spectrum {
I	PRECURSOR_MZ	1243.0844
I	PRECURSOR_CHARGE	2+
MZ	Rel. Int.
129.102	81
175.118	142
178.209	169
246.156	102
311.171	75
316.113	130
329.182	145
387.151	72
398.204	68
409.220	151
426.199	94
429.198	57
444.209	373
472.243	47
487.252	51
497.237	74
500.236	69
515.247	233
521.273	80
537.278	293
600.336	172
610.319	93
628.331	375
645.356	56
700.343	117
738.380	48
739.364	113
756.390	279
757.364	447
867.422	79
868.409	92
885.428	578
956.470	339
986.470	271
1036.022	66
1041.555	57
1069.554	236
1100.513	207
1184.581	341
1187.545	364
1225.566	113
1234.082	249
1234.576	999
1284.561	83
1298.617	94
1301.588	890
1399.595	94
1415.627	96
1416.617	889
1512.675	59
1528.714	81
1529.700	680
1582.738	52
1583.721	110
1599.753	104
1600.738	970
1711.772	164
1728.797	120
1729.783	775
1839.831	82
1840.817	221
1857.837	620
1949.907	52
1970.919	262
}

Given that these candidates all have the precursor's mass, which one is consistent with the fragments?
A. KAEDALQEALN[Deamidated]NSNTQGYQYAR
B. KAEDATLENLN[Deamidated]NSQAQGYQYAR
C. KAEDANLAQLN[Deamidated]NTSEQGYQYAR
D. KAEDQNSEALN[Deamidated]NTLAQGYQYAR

KAEDALQEALN[Deamidated]NSNTQGYQYAR, choice A.

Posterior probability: 0.98
What each peak is:
y1+ 175.118
y2+ 246.156
b3-H2O+ 311.171
int AED 316.113
b3+ 329.182
int AEDA 387.151
y3+ 409.220
b4-H2O+ 426.199
int EDAL 429.198
b4+ 444.209
a5+ 487.252
b5-H2O+ 497.237
b5+ 515.247
y4+ 537.278
a6+ 600.336
b6-H2O+ 610.319
b6+ 628.331
y5+ 700.343
b7-H2O+ 738.380
b7-NH3+ 739.364
b7+ 756.390
y6+ 757.364
b8-H2O+ 867.422
b8-NH3+ 868.409
b8+ 885.428
b9+ 956.470
y8+ 986.470
a10+ 1041.555
b10+ 1069.554
y9+ 1100.513
b11+ 1184.581
y10+ 1187.545
parent-H2O++ 1234.082
parent-NH3++ 1234.576
y11-NH3+ 1284.561
b12+ 1298.617
y11+ 1301.588
y12-NH3+ 1399.595
y12+ 1416.617
y13-NH3+ 1512.675
y13+ 1529.700
b15-H2O+ 1582.738
b15-NH3+ 1583.721
b15+ 1600.738
b16-NH3+ 1711.772
b16+ 1728.797
y15+ 1729.783
y16-H2O+ 1839.831
y16-NH3+ 1840.817
y16+ 1857.837
y17+ 1970.919